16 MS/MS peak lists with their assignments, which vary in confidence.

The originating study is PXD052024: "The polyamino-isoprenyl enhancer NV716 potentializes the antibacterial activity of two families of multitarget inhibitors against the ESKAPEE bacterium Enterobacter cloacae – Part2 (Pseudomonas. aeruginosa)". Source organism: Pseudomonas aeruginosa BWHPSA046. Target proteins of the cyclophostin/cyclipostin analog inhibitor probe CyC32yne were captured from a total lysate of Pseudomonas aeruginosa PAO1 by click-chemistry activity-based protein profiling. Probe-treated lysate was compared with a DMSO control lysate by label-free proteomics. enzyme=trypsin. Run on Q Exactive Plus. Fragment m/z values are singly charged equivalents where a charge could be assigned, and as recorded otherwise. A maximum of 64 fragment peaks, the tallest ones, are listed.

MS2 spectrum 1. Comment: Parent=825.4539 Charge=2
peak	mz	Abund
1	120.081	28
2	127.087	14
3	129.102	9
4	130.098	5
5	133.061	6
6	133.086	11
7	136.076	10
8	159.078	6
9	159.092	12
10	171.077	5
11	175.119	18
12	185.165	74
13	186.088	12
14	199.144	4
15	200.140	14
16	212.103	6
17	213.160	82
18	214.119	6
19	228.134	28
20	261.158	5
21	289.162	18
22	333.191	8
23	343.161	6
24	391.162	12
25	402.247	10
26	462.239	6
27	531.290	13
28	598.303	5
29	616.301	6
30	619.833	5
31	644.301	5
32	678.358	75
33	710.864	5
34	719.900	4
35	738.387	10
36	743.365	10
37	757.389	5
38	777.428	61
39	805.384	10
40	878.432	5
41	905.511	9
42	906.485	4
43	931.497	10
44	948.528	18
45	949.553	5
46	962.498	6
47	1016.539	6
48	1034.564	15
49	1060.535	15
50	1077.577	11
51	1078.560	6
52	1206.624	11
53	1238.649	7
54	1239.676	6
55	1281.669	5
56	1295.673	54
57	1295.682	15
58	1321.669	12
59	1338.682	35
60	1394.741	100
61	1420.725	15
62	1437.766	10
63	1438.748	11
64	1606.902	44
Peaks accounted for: 120.081 = imm F; 175.119 = y1; 185.165 = a2; 199.144 = internal VV; 200.140 = internal IN-CO; 213.160 = b2; 214.119 = internal VGG; 228.134 = internal IN; 289.162 = y2; 391.162 = internal GGFE; 402.247 = y3; 531.290 = y4; 678.358 = y5; 710.864 = y12-NH3++; 777.428 = y6; 931.497 = y7-NH3; 948.528 = y7; 1060.535 = y8-NH3; 1077.577 = y8; 1206.624 = y9-H2O; 1281.669 = y10; 1321.669 = y11-NH3; 1338.682 = y11; 1420.725 = y12-NH3; 1437.766 = y12
Best candidate: LVVGGFEK(+43.01)VFEINR
Estimated confidence: 0.90
Precursor mass error: -0.3 ppm
Share of listed intensity explained: 56%
Measured neutral mass: 1648.893 Da

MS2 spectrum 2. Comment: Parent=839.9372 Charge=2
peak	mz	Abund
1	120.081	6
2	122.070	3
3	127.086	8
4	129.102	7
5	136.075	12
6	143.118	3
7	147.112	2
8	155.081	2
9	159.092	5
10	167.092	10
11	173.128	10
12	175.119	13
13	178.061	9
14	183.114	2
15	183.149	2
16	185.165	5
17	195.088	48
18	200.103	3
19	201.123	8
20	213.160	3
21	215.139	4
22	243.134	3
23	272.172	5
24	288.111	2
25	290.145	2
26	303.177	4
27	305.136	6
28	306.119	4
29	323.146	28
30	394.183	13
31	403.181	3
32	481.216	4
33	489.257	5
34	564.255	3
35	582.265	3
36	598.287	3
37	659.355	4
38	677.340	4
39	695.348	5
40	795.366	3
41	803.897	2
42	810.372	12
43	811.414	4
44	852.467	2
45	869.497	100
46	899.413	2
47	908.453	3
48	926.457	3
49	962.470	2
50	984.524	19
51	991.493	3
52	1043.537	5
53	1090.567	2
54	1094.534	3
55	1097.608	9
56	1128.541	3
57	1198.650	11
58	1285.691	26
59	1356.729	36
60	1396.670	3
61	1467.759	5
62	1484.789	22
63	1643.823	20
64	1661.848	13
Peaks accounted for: 159.092 = imm W; 167.092 = a2; 175.119 = y1; 195.088 = b2; 200.103 = internal QA; 215.139 = internal TL; 303.177 = y2; 305.136 = b3-H2O; 306.119 = b3-NH3; 323.146 = b3; 394.183 = b4; 481.216 = b5; 489.257 = y3; 564.255 = b6-H2O; 582.265 = b6; 659.355 = y5; 677.340 = b7-H2O; 695.348 = b7; 810.372 = b8; 852.467 = y7-NH3; 869.497 = y7; 984.524 = y8; 1097.608 = y9; 1198.650 = y10; 1285.691 = y11; 1356.729 = y12; 1467.759 = y13-NH3; 1484.789 = y13
Best candidate: GHQASTLDPLGLWQR
Estimated confidence: 0.99
Precursor mass error: +0.7 ppm
Share of listed intensity explained: 70%
Measured neutral mass: 1677.860 Da

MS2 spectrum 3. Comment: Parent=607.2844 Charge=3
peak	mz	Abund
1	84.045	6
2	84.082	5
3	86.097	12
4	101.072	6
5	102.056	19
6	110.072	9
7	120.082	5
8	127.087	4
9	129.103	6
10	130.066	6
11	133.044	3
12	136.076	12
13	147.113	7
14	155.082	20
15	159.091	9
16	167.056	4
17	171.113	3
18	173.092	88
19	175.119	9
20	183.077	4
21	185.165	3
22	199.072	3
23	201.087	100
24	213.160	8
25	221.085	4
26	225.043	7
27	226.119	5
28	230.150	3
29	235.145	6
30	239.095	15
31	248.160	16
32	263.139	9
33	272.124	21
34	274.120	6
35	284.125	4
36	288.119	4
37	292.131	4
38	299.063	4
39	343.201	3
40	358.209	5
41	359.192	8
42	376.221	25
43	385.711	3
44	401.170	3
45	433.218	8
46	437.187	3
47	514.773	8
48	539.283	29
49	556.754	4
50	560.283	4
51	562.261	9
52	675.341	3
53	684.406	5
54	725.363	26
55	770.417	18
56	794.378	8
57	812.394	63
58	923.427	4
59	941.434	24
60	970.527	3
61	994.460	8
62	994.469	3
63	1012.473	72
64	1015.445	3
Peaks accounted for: 84.045 = imm E-H2O; 86.097 = imm L/I; 102.056 = imm E; 110.072 = imm H; 120.082 = imm F; 133.044 = imm C(cam); 175.119 = y1; 433.218 = y4; 562.261 = y5; 675.341 = y6
Best candidate: ALFHQ(+0.98)GAC(+57.02)ASTLESNGR
Estimated confidence: 0.45
Other contenders: none of these (0.55)
Measured neutral mass: 1818.831 Da

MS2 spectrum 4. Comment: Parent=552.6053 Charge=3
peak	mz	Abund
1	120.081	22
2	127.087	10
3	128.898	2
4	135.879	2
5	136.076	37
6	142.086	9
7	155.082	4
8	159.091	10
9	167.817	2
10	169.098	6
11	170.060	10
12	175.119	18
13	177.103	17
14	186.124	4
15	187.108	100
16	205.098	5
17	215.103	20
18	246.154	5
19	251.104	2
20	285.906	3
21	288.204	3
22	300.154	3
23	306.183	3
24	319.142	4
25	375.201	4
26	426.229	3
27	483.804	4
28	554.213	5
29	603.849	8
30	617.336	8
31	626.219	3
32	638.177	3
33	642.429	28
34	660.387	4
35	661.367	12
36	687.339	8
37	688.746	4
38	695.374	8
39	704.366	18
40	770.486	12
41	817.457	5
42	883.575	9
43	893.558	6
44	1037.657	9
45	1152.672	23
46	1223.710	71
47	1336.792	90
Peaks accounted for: 120.081 = imm F; 136.076 = imm Y; 175.119 = y1; 177.103 = a2; 205.098 = b2; 246.154 = y2; 319.142 = b3; 375.201 = y3; 617.336 = y5; 687.339 = y6-NH3; 704.366 = y6; 817.457 = y7
Best candidate: GFNVEEYLSAK(+43.01)EAR
Estimated confidence: 0.75
Other contenders: none of these (0.25)
Measured neutral mass: 1654.794 Da

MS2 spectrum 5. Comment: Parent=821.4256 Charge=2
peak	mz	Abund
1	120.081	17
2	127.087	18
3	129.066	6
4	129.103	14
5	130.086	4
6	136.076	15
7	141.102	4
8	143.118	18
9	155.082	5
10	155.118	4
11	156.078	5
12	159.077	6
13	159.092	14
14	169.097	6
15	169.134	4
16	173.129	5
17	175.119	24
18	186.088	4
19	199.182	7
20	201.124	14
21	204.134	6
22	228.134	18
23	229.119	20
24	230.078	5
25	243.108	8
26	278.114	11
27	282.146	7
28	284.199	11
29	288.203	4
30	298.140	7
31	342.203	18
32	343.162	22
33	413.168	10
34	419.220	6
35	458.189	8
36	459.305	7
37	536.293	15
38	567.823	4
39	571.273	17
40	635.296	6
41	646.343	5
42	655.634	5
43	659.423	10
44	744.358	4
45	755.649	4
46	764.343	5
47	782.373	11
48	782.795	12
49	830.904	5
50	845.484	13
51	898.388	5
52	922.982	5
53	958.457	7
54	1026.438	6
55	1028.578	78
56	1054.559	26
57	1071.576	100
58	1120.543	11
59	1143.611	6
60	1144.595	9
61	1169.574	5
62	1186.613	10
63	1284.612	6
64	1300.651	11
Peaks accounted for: 175.119 = y1; 201.124 = a2; 229.119 = b2; 298.140 = internal PEA; 342.203 = b3; 343.162 = internal DLN; 413.168 = internal DPEA; 458.189 = internal DLND; 459.305 = y3; 536.293 = y9++; 571.273 = b5; 659.423 = y5; 845.484 = y7; 1054.559 = y9-NH3; 1071.576 = y9; 1169.574 = y10-NH3; 1186.613 = y10; 1300.651 = y11
Best candidate: LDLNDPEADSILK(+43.01)R
Estimated confidence: 0.90
Precursor mass error: -0.2 ppm
Share of listed intensity explained: 44%
Measured neutral mass: 1640.837 Da

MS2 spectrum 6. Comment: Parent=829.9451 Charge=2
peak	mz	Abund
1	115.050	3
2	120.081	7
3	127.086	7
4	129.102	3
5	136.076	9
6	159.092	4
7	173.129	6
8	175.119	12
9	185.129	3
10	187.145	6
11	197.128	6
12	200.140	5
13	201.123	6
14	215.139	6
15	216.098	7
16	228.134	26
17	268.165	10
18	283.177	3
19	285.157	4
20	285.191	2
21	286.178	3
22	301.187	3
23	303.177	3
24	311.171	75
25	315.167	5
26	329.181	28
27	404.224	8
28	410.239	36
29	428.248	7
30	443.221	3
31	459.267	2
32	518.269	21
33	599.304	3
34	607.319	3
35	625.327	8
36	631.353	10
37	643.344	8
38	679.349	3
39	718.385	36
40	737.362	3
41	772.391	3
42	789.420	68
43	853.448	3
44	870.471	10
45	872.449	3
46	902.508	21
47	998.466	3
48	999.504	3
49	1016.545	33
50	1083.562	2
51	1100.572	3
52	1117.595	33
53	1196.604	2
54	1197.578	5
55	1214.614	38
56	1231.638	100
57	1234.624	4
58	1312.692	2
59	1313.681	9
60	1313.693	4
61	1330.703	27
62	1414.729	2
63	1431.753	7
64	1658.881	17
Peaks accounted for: 115.050 = b1; 173.129 = internal TV-CO; 175.119 = y1; 185.129 = internal IA; 187.145 = internal LT-CO; 197.128 = internal LT-H2O; 200.140 = a2; 201.123 = internal TV; 215.139 = internal LT; 216.098 = internal NT; 228.134 = b2; 301.187 = a3; 303.177 = y2; 311.171 = b3-H2O; 315.167 = internal TVN; 329.181 = b3; 404.224 = y3; 410.239 = b4-H2O; 428.248 = b4; 518.269 = y4; 607.319 = y11-H2O++; 625.327 = b6-H2O; 631.353 = y5; 643.344 = b6; 718.385 = y6; 772.391 = y7-NH3; 789.420 = y7; 853.448 = b8-NH3; 870.471 = b8; 902.508 = y8; 1016.545 = y9; 1100.572 = y10-NH3; 1117.595 = y10; 1214.614 = y11-NH3; 1231.638 = y11; 1312.692 = y12-H2O; 1313.681 = y12-NH3; 1330.703 = y12; 1414.729 = y13-NH3; 1431.753 = y13; 1658.881 = p
Best candidate: (+43.01)-ALTVNTNIASLNTQR
Estimated confidence: 0.85
Other contenders: none of these (0.15)
Precursor mass error: +0.5 ppm
Share of listed intensity explained: 89%
Measured neutral mass: 1657.876 Da

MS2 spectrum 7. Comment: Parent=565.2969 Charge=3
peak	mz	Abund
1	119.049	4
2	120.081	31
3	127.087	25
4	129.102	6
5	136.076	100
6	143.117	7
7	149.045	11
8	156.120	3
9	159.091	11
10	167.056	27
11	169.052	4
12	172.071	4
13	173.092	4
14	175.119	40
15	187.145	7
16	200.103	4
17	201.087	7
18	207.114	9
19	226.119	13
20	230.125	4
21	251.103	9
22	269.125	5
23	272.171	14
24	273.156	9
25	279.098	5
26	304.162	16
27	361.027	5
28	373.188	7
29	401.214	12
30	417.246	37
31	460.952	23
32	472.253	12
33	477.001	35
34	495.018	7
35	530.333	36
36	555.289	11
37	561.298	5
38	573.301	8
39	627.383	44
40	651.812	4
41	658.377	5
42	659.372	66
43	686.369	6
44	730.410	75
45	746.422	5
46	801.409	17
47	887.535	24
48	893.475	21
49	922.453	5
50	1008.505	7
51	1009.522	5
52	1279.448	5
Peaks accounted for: 136.076 = imm Y; 173.092 = internal AT; 175.119 = y1; 200.103 = internal QA; 201.087 = internal AE; 251.103 = internal DY-CO; 273.156 = b2; 279.098 = internal DY; 304.162 = y2; 401.214 = b3; 417.246 = y3; 472.253 = b4; 530.333 = y4; 555.289 = b5-H2O; 561.298 = y9++; 573.301 = b5; 659.372 = y5; 730.410 = y6; 801.409 = b7; 893.475 = y7; 1008.505 = y8
Best candidate: TK(+43.01)QATLDYAELLER
Estimated confidence: 0.65
Other contenders: (+43.01)-TKQATLDYAELLER (0.25)
Measured neutral mass: 1692.869 Da

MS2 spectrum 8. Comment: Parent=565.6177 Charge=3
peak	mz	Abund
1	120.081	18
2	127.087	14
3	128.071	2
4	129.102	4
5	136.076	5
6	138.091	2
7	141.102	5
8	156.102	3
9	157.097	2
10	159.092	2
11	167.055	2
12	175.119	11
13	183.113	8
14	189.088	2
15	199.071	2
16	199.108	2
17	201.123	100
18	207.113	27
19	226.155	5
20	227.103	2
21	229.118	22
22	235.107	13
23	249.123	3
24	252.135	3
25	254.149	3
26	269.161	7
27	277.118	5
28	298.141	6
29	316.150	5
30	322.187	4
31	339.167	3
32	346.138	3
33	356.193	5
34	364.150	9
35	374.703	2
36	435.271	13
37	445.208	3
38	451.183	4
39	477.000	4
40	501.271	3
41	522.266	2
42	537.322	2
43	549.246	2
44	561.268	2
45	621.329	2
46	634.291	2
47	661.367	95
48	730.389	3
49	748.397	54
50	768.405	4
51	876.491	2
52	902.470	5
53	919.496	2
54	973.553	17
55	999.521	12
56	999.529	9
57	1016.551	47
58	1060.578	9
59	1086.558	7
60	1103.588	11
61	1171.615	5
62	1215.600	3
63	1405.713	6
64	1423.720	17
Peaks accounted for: 120.081 = imm F; 175.119 = y1; 199.108 = internal PE-CO; 201.123 = a2; 207.113 = internal SF-CO; 227.103 = internal PE; 229.118 = b2; 235.107 = internal SF; 249.123 = internal FE-CO; 269.161 = internal PK(+43.01); 277.118 = internal FE; 298.141 = b3-H2O; 316.150 = b3; 322.187 = y2; 346.138 = internal SFE-H2O; 356.193 = internal SPK(+43.01); 364.150 = internal SFE; 374.703 = y6++; 435.271 = y3; 445.208 = b4-H2O; 451.183 = internal SFES; 661.367 = y5; 730.389 = y6-H2O; 748.397 = y6; 902.470 = y7-NH3; 919.496 = y7; 999.529 = y8-NH3; 1016.551 = y8; 1086.558 = y9-NH3; 1103.588 = y9; 1215.600 = y10-NH3
Best candidate: DLSFESPK(+43.01)SPEIFR
Estimated confidence: 0.90
Precursor mass error: +0.1 ppm
Share of listed intensity explained: 76%
Measured neutral mass: 1693.831 Da

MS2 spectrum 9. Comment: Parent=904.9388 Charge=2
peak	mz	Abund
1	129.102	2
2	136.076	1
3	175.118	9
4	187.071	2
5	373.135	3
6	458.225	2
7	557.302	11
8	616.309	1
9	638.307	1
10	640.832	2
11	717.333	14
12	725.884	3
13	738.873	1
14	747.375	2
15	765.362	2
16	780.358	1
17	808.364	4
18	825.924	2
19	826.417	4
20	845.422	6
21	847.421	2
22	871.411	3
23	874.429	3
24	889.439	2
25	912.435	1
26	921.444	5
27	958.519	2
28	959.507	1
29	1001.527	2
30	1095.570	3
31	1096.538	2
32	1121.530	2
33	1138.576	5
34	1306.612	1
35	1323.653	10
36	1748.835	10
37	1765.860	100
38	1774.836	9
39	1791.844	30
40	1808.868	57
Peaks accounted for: 175.118 = y1; 187.071 = b2; 373.135 = b4; 557.302 = y5; 717.333 = y6; 738.873 = y13-NH3++; 780.358 = a8; 808.364 = b8; 847.421 = y15++; 871.411 = y7-NH3; 921.444 = b9; 1138.576 = y9; 1323.653 = y11; 1808.868 = p
Best candidate: DAEGLGQHLK(+43.01)C(+57.02)PGIDR
Estimated confidence: 0.90
Precursor mass error: -0.3 ppm
Share of listed intensity explained: 39%
Measured neutral mass: 1807.863 Da

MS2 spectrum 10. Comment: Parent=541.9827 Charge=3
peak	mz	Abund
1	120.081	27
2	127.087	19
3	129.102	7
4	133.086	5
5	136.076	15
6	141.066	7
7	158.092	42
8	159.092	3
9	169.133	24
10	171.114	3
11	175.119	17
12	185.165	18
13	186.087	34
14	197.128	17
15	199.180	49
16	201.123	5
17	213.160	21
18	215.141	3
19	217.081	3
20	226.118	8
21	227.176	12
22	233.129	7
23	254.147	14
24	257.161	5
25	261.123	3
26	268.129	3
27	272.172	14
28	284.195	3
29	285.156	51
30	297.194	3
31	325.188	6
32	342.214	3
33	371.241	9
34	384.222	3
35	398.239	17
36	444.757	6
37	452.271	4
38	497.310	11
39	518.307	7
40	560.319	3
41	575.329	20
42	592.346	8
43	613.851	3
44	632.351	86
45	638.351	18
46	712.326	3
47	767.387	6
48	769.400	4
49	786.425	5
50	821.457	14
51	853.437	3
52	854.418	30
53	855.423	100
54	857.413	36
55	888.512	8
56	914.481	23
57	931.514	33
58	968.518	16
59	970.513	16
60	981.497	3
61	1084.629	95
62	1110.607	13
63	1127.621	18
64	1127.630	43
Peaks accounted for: 120.081 = imm F; 158.092 = a2; 169.133 = internal VP-CO; 171.114 = internal AV; 175.119 = y1; 185.165 = internal VI-CO; 186.087 = b2; 197.128 = internal VP; 213.160 = internal VI; 257.161 = a3; 268.129 = b3-NH3; 272.172 = y2; 284.195 = internal AVI; 285.156 = b3; 325.188 = internal PVGA; 371.241 = y3; 398.239 = b4; 497.310 = b5; 518.307 = y4; 575.329 = y5; 613.851 = y12++; 632.351 = y6; 786.425 = y7-NH3; 914.481 = y9-NH3; 931.514 = y9; 1110.607 = y11-NH3; 1127.630 = y11
Best candidate: NAVIVPVGAK(+43.01)GGFVPR
Estimated confidence: 0.90
Precursor mass error: +0.4 ppm
Share of listed intensity explained: 50%
Measured neutral mass: 1622.926 Da

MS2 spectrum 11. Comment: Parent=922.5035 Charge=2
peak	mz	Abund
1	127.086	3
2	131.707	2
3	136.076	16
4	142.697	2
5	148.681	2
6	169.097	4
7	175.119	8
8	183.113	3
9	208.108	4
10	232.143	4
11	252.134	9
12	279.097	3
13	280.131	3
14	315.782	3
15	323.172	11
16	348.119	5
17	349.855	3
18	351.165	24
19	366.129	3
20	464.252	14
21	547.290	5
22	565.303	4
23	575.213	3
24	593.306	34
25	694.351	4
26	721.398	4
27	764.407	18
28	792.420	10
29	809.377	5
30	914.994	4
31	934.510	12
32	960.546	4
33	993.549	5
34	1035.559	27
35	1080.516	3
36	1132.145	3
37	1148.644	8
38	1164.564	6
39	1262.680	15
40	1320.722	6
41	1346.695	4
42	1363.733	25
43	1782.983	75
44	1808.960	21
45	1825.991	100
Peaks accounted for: 136.076 = imm Y; 169.097 = internal PA; 175.119 = y1; 208.108 = b2-H2O; 232.143 = y2; 280.131 = b3-NH3; 351.165 = b4-NH3; 464.252 = b5-NH3; 565.303 = b6-NH3; 593.306 = y5; 764.407 = y6; 792.420 = b8-NH3; 934.510 = y8; 1035.559 = y9; 1148.644 = y10; 1262.680 = y11; 1363.733 = y12
Best candidate: QPAALTNLTGIK(+43.01)PTYGR
Estimated confidence: 0.90
Precursor mass error: -1.5 ppm
Share of listed intensity explained: 43%
Measured neutral mass: 1842.992 Da

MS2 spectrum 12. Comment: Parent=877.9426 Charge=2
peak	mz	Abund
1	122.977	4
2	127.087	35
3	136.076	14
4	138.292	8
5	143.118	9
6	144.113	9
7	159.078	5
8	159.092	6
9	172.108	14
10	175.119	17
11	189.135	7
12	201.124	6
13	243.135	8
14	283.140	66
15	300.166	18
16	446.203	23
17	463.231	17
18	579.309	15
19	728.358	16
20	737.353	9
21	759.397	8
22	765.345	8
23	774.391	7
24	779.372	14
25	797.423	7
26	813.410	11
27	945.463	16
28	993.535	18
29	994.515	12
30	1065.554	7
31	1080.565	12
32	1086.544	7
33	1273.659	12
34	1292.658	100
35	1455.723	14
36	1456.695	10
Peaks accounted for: 136.076 = imm Y; 144.113 = a1; 201.124 = y2-NH3; 283.140 = b2-NH3; 300.166 = b2; 446.203 = b3-NH3; 463.231 = b3; 579.309 = y5; 728.358 = y13++; 993.535 = y9; 1080.565 = y10; 1292.658 = y12; 1455.723 = y13
Best candidate: K(+43.01)QYPDSPFAVVFDAK
Estimated confidence: 0.35
Other contenders: none of these (0.65)
Measured neutral mass: 1753.871 Da

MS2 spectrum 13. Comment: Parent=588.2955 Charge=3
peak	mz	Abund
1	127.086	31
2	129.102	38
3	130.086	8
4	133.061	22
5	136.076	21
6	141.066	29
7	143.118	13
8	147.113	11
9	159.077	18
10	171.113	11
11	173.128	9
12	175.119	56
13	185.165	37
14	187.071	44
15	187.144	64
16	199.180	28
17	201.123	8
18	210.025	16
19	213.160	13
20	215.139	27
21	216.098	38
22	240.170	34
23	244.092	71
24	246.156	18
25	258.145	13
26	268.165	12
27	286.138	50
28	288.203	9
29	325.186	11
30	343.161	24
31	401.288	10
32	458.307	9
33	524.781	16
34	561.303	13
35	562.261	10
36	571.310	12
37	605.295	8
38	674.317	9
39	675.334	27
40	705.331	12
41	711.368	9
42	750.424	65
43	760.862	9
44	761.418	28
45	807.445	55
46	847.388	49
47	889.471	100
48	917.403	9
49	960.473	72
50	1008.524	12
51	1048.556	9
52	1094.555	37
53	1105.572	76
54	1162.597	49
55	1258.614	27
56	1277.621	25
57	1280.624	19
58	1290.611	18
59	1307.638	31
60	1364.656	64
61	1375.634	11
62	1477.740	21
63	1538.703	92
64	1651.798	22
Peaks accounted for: 159.077 = a2; 175.119 = y1; 187.071 = b2; 258.145 = a3; 286.138 = b3; 288.203 = y2; 401.288 = y3; 524.781 = y9++; 674.317 = y12-NH3++; 750.424 = y6; 1048.556 = y9; 1105.572 = y10; 1277.621 = y11; 1364.656 = y12; 1477.740 = y13
Best candidate: GEVISD(+57.02)GPSNPHDILR
Estimated confidence: 0.30
Other contenders: GEVISDGPSNPH(+57.02)DILR (0.20); GEVISDGPSNPHD(+57.02)ILR (0.15); none of these (0.35)
Measured neutral mass: 1761.865 Da

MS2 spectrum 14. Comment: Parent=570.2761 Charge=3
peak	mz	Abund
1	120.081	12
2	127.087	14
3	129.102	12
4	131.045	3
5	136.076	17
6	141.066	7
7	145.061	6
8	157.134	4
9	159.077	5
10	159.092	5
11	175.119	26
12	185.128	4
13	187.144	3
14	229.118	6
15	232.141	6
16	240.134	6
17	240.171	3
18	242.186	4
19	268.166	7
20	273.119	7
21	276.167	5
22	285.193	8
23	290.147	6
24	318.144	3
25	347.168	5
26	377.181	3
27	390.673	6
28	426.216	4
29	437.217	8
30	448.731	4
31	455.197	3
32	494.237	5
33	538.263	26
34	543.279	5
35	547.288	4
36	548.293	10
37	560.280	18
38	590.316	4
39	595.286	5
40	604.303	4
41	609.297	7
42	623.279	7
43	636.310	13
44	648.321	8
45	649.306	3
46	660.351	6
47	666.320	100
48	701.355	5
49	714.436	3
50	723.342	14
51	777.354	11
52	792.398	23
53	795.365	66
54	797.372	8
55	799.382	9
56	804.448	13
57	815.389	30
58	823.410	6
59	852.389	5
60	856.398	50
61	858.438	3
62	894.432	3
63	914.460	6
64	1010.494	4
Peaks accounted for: 120.081 = imm F; 141.066 = internal AS-H2O; 159.077 = internal AS; 175.119 = y1; 229.118 = internal VE; 240.134 = b2-H2O; 273.119 = y2-NH3; 290.147 = y2; 377.181 = internal GATF; 437.217 = y3; 448.731 = b8-H2O++; 538.263 = y4; 543.279 = b4; 609.297 = y5; 666.320 = y6; 701.355 = b6; 777.354 = y7-H2O; 795.365 = y7; 797.372 = b7-H2O; 815.389 = b7; 894.432 = y8; 914.460 = b8
Best candidate: EKVE(+57.02)ASNVEGATFDR
Estimated confidence: 0.60
Other contenders: (+57.02)-EKVEASNVEGATFDR (0.05); none of these (0.35)
Measured neutral mass: 1707.806 Da

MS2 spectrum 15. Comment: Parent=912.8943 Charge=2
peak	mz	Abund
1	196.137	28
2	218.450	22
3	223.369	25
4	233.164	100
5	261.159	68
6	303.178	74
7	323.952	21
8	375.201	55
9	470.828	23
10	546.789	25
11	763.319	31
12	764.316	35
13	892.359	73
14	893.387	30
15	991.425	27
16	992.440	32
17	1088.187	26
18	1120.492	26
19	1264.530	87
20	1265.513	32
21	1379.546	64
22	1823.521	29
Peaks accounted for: 233.164 = a2; 261.159 = b2; 303.178 = y3; 375.201 = b3; 763.319 = y7; 892.359 = y8; 991.425 = y9; 1264.530 = y12; 1379.546 = y13
Best candidate: IFNADGSEVEQC(+57.02)GN(+0.98)GAR
Estimated confidence: 0.99
Precursor mass error: -0.2 ppm
Share of listed intensity explained: 62%
Measured neutral mass: 1823.774 Da

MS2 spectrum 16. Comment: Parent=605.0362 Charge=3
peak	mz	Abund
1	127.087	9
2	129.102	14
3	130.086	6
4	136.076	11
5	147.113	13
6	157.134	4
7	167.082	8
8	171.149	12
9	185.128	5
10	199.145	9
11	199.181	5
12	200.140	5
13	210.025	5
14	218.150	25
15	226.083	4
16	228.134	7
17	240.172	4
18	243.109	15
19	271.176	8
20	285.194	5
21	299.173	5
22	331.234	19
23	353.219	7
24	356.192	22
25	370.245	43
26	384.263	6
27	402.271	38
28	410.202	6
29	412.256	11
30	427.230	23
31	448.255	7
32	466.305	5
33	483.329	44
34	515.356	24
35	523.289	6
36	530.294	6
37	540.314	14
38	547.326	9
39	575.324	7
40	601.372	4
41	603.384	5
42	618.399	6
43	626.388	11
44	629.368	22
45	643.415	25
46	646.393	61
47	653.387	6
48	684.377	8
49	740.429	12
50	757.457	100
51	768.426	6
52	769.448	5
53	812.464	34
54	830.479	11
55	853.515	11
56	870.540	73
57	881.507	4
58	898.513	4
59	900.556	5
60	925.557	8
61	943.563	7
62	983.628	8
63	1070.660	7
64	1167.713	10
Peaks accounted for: 129.102 = y1-H2O; 130.086 = y1-NH3; 136.076 = imm Y; 147.113 = y1; 157.134 = internal IA-CO; 171.149 = a2; 185.128 = internal IA; 199.145 = b2; 200.140 = y2-H2O; 218.150 = y2; 228.134 = internal LN; 243.109 = internal NQ; 271.176 = internal VK(+43.01); 285.194 = internal K(+43.01)L; 331.234 = y3; 353.219 = b3-NH3; 356.192 = internal LNQ; 370.245 = b3; 384.263 = y4-H2O; 402.271 = y4; 427.230 = internal NQIA; 448.255 = internal K(+43.01)LY; 466.305 = b4-NH3; 483.329 = b4; 515.356 = y5; 547.326 = internal VK(+43.01)LY; 618.399 = a5; 626.388 = y6-NH3; 629.368 = b5-NH3; 643.415 = y6; 646.393 = b5; 740.429 = y7-NH3; 757.457 = y7; 812.464 = b7-H2O; 830.479 = b7; 853.515 = y8-NH3; 870.540 = y8; 925.557 = b8-H2O; 943.563 = b8; 983.628 = y9; 1070.660 = y10; 1167.713 = y11
Best candidate: VVK(+43.01)LYPSILNQIAIAK
Estimated confidence: 0.80
Other contenders: (+43.01)-VVKLYPSILNQIAIAK (0.10)
Measured neutral mass: 1812.087 Da